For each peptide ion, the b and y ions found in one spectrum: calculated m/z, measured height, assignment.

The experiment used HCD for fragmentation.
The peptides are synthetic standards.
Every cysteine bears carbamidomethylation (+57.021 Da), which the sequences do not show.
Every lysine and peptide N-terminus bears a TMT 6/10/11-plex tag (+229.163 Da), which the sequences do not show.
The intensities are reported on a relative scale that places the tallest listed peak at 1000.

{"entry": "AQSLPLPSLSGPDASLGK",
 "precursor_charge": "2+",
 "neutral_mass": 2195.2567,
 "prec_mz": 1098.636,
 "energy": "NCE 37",
 "mz": [301.207, 376.276, 429.266, 433.297, 516.298, 546.381, 629.382, 633.413, 679.380, 704.450, 726.435, 784.448, 819.477, 839.519, 916.530, 973.552, 1023.604, 1060.584, 1136.688, 1173.668, 1223.720, 1260.700, 1280.741, 1357.752, 1470.837, 1567.889],
 "intensity": [280, 170, 390, 400, 1000, 160, 960, 200, 70, 380, 150, 20, 20, 310, 120, 170, 40, 150, 30, 40, 20, 30, 10, 250, 10, 90],
 "label": ["b1+", "y1+", "b2+", "y2+", "b3+", "y3+", "b4+", "y4+", "y12++", "y5+", "b5+", "y14++", "y6+", "b6+", "y7+", "y8+", "b8+", "y9+", "b9+", "y10+", "b10+", "y11+", "b11+", "y12+", "y13+", "y14+"]}

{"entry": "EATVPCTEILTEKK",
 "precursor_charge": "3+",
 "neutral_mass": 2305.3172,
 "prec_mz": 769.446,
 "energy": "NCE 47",
 "mz": [359.213, 367.270, 376.276, 430.250, 482.316, 531.298, 538.858, 630.366, 733.534, 838.987, 862.576, 887.449, 963.624, 988.497, 1076.708, 1117.540],
 "intensity": [440, 30, 240, 510, 30, 1000, 20, 610, 80, 20, 40, 20, 70, 10, 50, 20],
 "label": ["b1+", "y2++", "y1+", "b2+", "y4++", "b3+", "y5++", "b4+", "y2+", "y10++", "y3+", "b6+", "y4+", "b7+", "y5+", "b8+"]}

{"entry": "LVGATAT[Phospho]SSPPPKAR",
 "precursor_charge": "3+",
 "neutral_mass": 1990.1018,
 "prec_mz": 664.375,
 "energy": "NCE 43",
 "mz": [175.119, 246.156, 343.254, 399.263, 442.323, 447.790, 499.344, 534.822, 570.381, 671.429, 700.467, 797.519, 894.572, 981.604, 1068.636],
 "intensity": [780, 100, 1000, 490, 400, 800, 520, 130, 700, 480, 310, 370, 610, 230, 70],
 "label": ["y1+", "y2+", "b1+", "y5++", "b2+", "y6++", "b3+", "y8++", "b4+", "b5+", "y4+", "y5+", "y6+", "y7+", "y8+"]}

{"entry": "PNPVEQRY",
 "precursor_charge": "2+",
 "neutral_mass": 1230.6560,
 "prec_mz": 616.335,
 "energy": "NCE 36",
 "mz": [182.081, 338.182, 441.266, 466.241, 525.798, 538.319, 637.387, 694.352, 766.430, 791.405, 894.488, 905.448],
 "intensity": [180, 110, 650, 650, 310, 90, 480, 90, 1000, 520, 300, 170],
 "label": ["y1+", "y2+", "b2+", "y3+", "b7++", "b3+", "b4+", "y5+", "b5+", "y6+", "b6+", "y7+"]}

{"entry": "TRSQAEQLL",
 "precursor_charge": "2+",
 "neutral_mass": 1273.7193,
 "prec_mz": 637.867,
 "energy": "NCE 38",
 "mz": [132.102, 245.186, 331.218, 351.708, 387.227, 451.748, 487.319, 502.287, 515.778, 572.320, 574.351, 702.410, 773.447, 902.489, 1030.548],
 "intensity": [50, 80, 10, 40, 40, 430, 20, 170, 1000, 260, 20, 20, 20, 140, 130],
 "label": ["y1+", "y2+", "b1+", "b4++", "b5++", "b6++", "b2+", "y4+", "b7++", "b8++", "b3+", "b4+", "b5+", "b6+", "b7+"]}

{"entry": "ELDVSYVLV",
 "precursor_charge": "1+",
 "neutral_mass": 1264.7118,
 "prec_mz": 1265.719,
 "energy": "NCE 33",
 "mz": [359.213, 472.297, 587.324, 686.392, 773.424, 936.488, 1035.556, 1148.640],
 "intensity": [240, 140, 1000, 440, 570, 570, 550, 200],
 "label": ["b1+", "b2+", "b3+", "b4+", "b5+", "b6+", "b7+", "b8+"]}

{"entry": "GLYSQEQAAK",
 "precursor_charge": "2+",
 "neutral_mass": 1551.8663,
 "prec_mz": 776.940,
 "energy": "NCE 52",
 "mz": [287.192, 376.276, 400.276, 447.313, 518.350, 563.339, 646.409, 650.371, 778.430, 907.472, 1035.531],
 "intensity": [1000, 170, 500, 100, 50, 220, 10, 100, 60, 40, 10],
 "label": ["b1+", "y1+", "b2+", "y2+", "y3+", "b3+", "y4+", "b4+", "b5+", "b6+", "b7+"]}

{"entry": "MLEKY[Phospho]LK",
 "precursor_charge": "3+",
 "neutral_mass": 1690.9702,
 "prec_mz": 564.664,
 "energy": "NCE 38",
 "mz": [361.211, 376.276, 474.295, 480.801, 489.360, 545.327, 602.316, 603.337, 609.849, 658.858, 666.391],
 "intensity": [970, 1000, 540, 280, 350, 660, 280, 550, 190, 290, 860],
 "label": ["b1+", "y1+", "b2+", "b4++", "y2+", "y4++", "b5++", "b3+", "y5++", "b6++", "y6++"]}

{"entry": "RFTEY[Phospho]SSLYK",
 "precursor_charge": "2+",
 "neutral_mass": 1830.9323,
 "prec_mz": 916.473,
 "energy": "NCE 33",
 "mz": [376.276, 386.271, 533.340, 539.339, 634.387, 652.423, 739.455, 763.430, 826.487, 1069.517, 1198.559, 1293.608, 1299.607, 1446.676, 1456.671],
 "intensity": [1000, 590, 240, 390, 100, 80, 80, 180, 100, 200, 90, 110, 220, 220, 200],
 "label": ["y1+", "b1+", "b2+", "y2+", "b3+", "y3+", "y4+", "b4+", "y5+", "y6+", "y7+", "b8+", "y8+", "y9+", "b9+"]}